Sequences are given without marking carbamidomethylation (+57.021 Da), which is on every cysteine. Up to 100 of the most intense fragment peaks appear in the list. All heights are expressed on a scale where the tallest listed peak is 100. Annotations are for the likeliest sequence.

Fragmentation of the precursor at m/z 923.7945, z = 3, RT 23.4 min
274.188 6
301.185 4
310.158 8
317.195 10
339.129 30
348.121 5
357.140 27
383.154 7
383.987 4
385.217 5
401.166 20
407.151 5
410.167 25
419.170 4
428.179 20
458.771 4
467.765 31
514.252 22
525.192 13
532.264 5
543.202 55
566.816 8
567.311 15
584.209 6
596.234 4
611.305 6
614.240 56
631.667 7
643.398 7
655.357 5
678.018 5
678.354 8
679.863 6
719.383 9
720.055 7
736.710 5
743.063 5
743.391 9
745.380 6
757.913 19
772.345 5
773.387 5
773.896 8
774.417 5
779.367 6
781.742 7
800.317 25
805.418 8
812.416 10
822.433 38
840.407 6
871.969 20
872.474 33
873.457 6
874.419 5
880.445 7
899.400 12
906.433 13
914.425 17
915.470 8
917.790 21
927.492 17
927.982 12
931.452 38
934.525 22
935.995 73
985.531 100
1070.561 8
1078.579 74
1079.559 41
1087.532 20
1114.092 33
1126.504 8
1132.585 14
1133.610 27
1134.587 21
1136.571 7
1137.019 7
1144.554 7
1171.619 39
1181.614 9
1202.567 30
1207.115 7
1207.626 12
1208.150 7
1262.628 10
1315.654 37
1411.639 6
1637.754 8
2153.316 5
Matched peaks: 274.188 y(2) | 643.398 y(6) | 934.525 y(9) | 467.765 y(9)²⁺ | 566.816 y(11)²⁺ | 679.863 y(13)²⁺ | 757.913 y(14)²⁺ | 822.433 y(15)²⁺ | 871.969 y(16)²⁺ | 935.995 y(17)²⁺ | 985.531 y(18)²⁺ | 1078.579 y(19)²⁺ | 1114.092 y(20)²⁺ | 1171.619 y(21)²⁺ | 1207.115 y(22)²⁺ | 357.140 b(4) | 428.179 b(5) | 543.202 b(6) | 614.240 b(7) | 800.317 b(8) | 899.400 b(9) | 1126.504 b(11) | 1411.639 b(13) | 1637.754 b(15) | 927.492 y(17)-NH3²⁺ | 339.129 b(4)-H2O | 410.167 b(5)-H2O | 525.192 b(6)-H2O | 596.234 b(7)-H2O | 917.790 p-H2O³⁺ | 385.217 int(VER) | 872.474 y(16)²⁺ M+1 | 1207.626 y(22)²⁺ M+1
Sequences that fit:
  [Gln->pyro-Glu]-QTGSADAWVQVERPEPTPGHGQALVR 99%
PTMs: cyclisation to pyroglutamate on the N-terminus | Calculated monoisotopic mass: 2768.3630 Da | Cleavages seen: 14 of 25 | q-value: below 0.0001 | Taxon: Myxococcus xanthus

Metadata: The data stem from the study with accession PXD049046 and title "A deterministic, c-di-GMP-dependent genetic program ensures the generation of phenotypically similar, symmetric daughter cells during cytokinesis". The sample is from Myxococcus xanthus. The sample: material: cells; treatment: biotin 100 µM and cephalexin 35 µg/ml; time: 4 h; medium: 1% CTT liquid medium; extract: streptavidin enrichment of biotinylated proteins, on-bead tryptic digest. Digested with trypsin. The fragmentation method was HCD, and the measurements were made on Orbitrap Exploris 480.